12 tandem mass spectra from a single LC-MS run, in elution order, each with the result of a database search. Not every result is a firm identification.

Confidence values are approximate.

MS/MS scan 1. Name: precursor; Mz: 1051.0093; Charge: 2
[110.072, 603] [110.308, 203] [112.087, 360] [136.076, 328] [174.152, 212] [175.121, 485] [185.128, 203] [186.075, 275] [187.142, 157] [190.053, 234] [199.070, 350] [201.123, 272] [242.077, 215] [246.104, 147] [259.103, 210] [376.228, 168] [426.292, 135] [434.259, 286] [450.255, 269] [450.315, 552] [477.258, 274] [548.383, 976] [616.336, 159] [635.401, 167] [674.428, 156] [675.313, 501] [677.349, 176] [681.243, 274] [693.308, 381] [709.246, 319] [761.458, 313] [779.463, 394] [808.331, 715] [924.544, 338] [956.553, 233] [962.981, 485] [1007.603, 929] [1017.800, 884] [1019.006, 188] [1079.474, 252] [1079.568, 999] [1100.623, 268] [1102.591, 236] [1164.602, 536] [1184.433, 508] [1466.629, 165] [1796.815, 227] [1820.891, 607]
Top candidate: [TMTpro]-GDEASEEGQN[Deamidated]GSSPK[TMTpro], 0.55
What each peak is:
548.383,y2
635.401,y3
779.463,y5
1079.568,y8
477.258,b2
677.349,b4
1079.474,b8
1466.629,b12
761.458,y5-18

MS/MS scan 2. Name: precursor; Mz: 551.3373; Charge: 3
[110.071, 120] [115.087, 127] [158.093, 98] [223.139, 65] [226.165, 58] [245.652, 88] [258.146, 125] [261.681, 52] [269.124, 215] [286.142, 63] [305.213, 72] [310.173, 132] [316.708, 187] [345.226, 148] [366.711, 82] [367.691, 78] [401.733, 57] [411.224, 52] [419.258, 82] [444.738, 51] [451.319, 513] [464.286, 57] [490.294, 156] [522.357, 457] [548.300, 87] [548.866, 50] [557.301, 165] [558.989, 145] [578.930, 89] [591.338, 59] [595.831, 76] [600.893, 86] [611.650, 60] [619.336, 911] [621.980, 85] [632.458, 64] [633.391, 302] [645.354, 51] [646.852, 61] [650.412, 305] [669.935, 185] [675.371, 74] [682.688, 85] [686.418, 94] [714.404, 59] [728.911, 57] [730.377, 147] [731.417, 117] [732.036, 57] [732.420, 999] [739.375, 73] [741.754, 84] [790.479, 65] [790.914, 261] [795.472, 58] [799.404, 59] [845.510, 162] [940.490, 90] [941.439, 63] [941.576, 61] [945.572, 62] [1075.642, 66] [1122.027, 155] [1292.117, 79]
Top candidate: [TMTpro]-NAELLRQ[Deamidated]AK[TMTpro], 0.75 or [TMTpro]-NAELLRQAK[TMTpro] with an M+1 precursor, 0.15
The extra dalton could be deamidation or an isotope peak.
What each peak is under the best match:
451.319,y1
226.165,y1^2+
522.357,y2
261.681,y2^2+
345.226,y6^3+
419.258,b1
490.294,b2
619.336,b3
732.420,b4
845.510,b5
633.391,y3-18
790.479,y4-17
714.404,b4-18
591.338,a3
305.213,intact tag

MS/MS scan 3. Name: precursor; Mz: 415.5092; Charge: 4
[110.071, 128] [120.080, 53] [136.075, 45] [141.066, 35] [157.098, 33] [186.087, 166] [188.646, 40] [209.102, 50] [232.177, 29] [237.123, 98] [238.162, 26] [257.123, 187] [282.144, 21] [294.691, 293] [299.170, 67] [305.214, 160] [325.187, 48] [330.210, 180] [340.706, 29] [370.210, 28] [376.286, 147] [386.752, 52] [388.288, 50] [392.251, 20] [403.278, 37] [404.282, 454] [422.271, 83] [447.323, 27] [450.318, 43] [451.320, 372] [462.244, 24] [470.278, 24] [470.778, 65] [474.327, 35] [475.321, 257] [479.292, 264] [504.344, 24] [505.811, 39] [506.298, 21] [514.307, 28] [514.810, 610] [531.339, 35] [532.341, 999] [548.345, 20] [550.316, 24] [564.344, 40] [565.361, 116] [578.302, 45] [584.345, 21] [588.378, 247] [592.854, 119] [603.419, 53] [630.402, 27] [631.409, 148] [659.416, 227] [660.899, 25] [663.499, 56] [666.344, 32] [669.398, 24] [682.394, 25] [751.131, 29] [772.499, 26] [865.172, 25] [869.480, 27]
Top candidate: [TMTpro]-VAGVANALAHK[TMTpro], 0.99
What each peak is:
451.320,y1
588.378,y2
294.691,y2^2+
659.416,y3
330.210,y3^2+
772.499,y4
386.752,y4^2+
422.271,y5^2+
479.292,y6^2+
514.810,y7^2+
564.344,y8^2+
592.854,y9^2+
404.282,b1
475.321,b2
532.341,b3
631.409,b4
470.778,y6-17^2+
506.298,y7-17^2+
584.345,y9-17^2+
376.286,a1
447.323,a2
504.344,a3
157.098,internal-GV
186.087,internal-AN
209.102,internal-AH
257.123,internal-ANA
299.170,internal-NAL
370.210,internal-ANAL
110.071,immonium H
305.214,intact tag

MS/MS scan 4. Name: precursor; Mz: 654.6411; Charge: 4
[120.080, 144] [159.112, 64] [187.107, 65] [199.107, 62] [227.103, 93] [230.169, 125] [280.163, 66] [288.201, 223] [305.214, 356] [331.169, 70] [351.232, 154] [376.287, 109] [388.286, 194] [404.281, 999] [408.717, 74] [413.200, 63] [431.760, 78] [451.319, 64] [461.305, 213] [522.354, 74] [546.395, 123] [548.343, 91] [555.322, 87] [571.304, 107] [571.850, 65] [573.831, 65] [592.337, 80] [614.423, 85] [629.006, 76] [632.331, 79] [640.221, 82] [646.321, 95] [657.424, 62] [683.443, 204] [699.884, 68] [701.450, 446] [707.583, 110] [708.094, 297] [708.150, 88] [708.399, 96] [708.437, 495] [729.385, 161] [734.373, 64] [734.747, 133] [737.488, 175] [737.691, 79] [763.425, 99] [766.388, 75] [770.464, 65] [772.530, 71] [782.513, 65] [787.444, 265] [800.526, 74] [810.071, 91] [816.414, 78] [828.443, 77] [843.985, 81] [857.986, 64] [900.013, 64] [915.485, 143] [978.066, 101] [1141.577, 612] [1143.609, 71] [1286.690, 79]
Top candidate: [TMTpro]-VPLSVQLK[TMTpro]PEVSPTQDIR with an M+1 precursor, 0.99
What each peak is:
288.201,y2
632.331,y5
729.385,y6
816.414,y7
408.717,y7^2+
915.485,y8
1141.577,y10
787.444,y11^2+
843.985,y12^2+
404.281,b1
614.423,b3
701.450,b4
800.526,b5
737.488,b8^2+
683.443,b4-18
782.513,b5-18
376.287,a1
159.112,internal-SV-28
187.107,internal-SV
199.107,internal-PT
227.103,internal-PE
413.200,internal-PEVS
546.395,internal-LK[TMTpro]
305.214,intact tag

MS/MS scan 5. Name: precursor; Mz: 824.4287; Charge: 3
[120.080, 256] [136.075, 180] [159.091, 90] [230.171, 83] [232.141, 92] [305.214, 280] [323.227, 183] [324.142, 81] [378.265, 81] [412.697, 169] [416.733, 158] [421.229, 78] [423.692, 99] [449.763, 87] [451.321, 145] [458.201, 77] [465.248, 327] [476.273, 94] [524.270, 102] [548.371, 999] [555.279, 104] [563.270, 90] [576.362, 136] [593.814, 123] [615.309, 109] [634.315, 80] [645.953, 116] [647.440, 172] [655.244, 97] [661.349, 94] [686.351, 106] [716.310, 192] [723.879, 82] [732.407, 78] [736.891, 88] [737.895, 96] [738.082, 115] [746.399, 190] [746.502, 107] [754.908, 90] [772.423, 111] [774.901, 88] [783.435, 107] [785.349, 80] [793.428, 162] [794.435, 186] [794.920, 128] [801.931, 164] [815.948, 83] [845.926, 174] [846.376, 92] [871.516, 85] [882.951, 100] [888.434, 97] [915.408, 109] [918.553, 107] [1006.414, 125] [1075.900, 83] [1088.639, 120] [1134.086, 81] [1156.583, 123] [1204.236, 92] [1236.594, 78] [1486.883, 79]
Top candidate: [TMTpro]-YM[Oxidation]AC[Carbamidomethyl]C[Carbamidomethyl]LLYRGDVVPK[TMTpro] with an M+2 precursor, 0.90
What each peak is:
451.321,y1
548.371,y2
647.440,y3
746.502,y4
918.553,y6
615.309,b2
686.351,b3
846.376,b4
1006.414,b5
136.075,immonium Y
305.214,intact tag

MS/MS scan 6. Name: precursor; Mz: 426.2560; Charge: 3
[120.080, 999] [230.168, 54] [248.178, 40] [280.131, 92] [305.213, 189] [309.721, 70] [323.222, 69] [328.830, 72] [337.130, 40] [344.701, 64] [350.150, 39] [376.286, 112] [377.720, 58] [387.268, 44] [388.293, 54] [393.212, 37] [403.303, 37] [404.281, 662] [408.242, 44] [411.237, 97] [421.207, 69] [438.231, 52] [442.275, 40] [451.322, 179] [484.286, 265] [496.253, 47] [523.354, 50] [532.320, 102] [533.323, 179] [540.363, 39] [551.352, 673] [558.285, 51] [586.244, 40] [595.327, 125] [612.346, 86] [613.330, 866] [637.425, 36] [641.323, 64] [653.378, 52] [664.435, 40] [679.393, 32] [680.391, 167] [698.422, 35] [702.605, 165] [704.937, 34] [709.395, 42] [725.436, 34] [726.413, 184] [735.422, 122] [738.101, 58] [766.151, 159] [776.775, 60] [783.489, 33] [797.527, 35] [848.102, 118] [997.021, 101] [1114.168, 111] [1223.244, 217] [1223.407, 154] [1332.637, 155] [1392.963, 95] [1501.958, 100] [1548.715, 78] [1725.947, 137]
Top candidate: [TMTpro]-VFLEN[Ammonia-loss]VIR, 0.55
What each peak is:
387.268,y3
484.286,y4
613.330,y5
726.413,y6
404.281,b1
551.352,b2
664.435,b3
376.286,a1
523.354,a2
120.080,immonium F
305.213,intact tag

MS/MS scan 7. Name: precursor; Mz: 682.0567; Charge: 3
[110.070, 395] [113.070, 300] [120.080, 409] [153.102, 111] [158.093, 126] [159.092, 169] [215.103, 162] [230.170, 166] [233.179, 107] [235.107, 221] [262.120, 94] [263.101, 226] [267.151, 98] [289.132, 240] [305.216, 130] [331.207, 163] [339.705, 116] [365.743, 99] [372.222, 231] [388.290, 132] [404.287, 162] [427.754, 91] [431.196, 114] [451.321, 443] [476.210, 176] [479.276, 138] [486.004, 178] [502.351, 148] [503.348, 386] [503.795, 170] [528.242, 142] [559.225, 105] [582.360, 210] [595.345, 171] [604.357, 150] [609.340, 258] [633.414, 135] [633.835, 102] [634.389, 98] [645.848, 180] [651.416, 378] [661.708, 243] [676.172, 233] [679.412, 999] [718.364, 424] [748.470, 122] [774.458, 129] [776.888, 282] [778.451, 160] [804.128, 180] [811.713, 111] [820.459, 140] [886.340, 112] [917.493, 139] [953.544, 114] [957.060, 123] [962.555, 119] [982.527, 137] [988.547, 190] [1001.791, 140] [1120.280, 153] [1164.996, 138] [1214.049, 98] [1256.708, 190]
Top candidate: [TMTpro]-VVMRVDFN[Deamidated]VPMK[TMTpro], 0.90
What each peak is:
451.321,y1
582.360,y2
679.412,y3
404.287,b1
503.348,b2
634.389,b3
633.835,b8^2+
120.080,immonium F
305.216,intact tag

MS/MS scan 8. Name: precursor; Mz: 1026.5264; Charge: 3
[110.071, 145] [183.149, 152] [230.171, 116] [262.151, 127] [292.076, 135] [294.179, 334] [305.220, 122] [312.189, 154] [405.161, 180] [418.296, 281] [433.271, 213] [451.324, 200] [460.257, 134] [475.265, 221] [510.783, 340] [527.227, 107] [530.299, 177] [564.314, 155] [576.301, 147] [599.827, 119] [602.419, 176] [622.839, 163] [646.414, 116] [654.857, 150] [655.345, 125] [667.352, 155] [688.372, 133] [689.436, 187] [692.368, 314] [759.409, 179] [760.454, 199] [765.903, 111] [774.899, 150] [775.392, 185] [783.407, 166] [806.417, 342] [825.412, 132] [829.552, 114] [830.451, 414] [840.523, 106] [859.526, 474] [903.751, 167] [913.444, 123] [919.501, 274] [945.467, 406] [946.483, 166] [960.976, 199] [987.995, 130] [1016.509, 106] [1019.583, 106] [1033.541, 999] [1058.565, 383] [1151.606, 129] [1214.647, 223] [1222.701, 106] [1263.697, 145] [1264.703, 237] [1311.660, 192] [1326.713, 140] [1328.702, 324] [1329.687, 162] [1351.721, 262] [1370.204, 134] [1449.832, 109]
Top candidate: [TMTpro]-QMQNINPLTMC[Carbamidomethyl]LNGVIDAAVNGGVSR with an M+1 precursor, 0.98
What each peak is:
262.151,y2
475.265,y5
688.372,y7
759.409,y8
830.451,y9
945.467,y10
1058.565,y11
1214.647,y13
1328.702,y14
433.271,b1
564.314,b2
692.368,b3
806.417,b4
919.501,b5
1033.541,b6
1311.660,y14-17
1016.509,b6-17
1326.713,b9-18
294.179,internal-PLT-18
312.189,internal-PLT
405.161,internal-MC[Carbamidomethyl]L

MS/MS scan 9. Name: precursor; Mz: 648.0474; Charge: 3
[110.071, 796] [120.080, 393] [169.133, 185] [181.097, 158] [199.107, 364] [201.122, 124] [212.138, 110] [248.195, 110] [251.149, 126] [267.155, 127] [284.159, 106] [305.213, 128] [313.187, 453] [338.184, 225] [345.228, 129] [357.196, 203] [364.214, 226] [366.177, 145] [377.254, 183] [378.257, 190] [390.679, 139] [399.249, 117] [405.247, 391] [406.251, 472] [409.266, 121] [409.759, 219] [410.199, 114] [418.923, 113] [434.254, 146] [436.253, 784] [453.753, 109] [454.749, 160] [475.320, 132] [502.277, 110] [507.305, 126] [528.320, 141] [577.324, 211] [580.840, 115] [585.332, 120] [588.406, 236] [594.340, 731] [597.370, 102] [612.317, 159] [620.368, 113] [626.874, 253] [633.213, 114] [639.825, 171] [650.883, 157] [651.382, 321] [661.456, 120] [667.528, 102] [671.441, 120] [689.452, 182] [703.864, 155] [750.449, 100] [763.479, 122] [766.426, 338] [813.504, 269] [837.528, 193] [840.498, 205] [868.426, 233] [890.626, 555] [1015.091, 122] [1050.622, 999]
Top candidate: [TMTpro]-GLLTFVDHLPVTQVV, 0.60
What each peak is:
475.320,b2
588.406,b3
689.452,b4
1050.622,b7
594.340,b8^2+
650.883,b9^2+
671.441,b4-18
585.332,b8-18^2+
661.456,a4
366.177,internal-DHL
110.071,immonium H
120.080,immonium F
305.213,intact tag

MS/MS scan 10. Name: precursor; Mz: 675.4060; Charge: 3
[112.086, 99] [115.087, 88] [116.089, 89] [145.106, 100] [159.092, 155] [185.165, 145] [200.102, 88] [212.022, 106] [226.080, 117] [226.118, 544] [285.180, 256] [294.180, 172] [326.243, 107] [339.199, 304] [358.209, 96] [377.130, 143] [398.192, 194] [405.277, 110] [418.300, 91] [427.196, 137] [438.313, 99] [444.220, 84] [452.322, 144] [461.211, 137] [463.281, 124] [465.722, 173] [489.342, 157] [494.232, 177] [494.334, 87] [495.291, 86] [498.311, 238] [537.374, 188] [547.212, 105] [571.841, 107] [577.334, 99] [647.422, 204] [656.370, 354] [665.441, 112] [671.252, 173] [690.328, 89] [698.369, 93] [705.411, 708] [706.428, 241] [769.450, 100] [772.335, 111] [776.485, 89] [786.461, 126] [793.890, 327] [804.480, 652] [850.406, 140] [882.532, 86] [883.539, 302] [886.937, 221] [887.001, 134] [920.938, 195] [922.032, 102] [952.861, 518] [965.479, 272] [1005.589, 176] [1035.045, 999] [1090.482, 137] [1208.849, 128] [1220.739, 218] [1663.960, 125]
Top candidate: [TMTpro]-ITEGVPQLLIVLT[Dehydrated]ADR, 0.50 or [TMTpro]-ITEGVPQLLIVLTAD[Dehydrated]R, 0.40
The site of the modification is ambiguous.
What each peak is under the best match:
444.220,y4
656.370,y6
769.450,y7
882.532,y8
498.311,y9^2+
1220.739,y11
418.300,b1
705.411,b4
804.480,b5
427.196,y4-17
786.461,b5-18
776.485,a5
326.243,internal-LIV
112.086,immonium R-17

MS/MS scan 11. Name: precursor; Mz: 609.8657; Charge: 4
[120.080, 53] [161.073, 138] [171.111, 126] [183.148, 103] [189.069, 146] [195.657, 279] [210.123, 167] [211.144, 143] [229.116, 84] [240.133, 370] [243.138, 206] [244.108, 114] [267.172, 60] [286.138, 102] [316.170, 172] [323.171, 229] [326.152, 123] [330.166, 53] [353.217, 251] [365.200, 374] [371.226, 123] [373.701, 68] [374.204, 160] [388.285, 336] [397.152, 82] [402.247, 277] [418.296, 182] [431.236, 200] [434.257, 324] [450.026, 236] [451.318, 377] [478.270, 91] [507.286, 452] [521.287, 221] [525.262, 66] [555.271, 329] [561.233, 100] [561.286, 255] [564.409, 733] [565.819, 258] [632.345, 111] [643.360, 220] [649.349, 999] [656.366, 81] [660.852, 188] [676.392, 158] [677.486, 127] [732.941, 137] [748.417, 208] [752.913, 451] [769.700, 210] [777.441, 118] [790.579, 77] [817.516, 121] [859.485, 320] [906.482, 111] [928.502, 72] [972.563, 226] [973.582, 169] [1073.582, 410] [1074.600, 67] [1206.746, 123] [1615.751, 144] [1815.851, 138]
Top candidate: [TMTpro]-ESQPLLGTVIDGMLLLK[TMTpro] with an M+1 precursor, 0.99
What each peak is:
451.318,y1
564.409,y2
677.486,y3
790.579,y4
1206.746,y8
434.257,b1
521.287,b2
649.349,b3
859.485,b5
972.563,b6
286.138,internal-IDG

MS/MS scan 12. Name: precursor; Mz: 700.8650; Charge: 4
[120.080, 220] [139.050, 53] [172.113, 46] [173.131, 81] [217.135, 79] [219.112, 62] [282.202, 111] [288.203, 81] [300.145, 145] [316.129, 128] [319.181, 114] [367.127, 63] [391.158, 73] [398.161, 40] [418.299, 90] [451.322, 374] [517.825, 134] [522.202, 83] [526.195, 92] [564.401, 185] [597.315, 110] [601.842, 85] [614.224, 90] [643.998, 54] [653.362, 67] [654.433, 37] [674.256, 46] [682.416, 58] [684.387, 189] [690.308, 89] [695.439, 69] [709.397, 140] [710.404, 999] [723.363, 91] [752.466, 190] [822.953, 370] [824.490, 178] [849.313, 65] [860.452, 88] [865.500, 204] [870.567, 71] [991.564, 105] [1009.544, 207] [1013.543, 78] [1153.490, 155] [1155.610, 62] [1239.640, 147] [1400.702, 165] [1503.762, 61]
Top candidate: [TMTpro]-EYIIEGFENMPAAFMGMLK[TMTpro] with an M+1 precursor, 0.90
What each peak is:
451.322,y1
564.401,y2
695.439,y3
752.466,y4
597.315,b2
710.404,b3
1009.544,b6
1013.543,y6-17
1155.610,y8-17
682.416,a3
391.158,internal-FEN
522.202,internal-FENM
120.080,immonium F

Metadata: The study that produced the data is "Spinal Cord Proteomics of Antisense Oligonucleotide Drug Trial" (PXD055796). The biological material was derived from Homo sapiens. Experimental condition: run type: fraction series; material: spinal cord tissue; extract: high-pH reversed-phase peptide fraction; fraction: 23. Proteins were digested with trypsin. Instrument: Orbitrap Astral (fragmentation by HCD).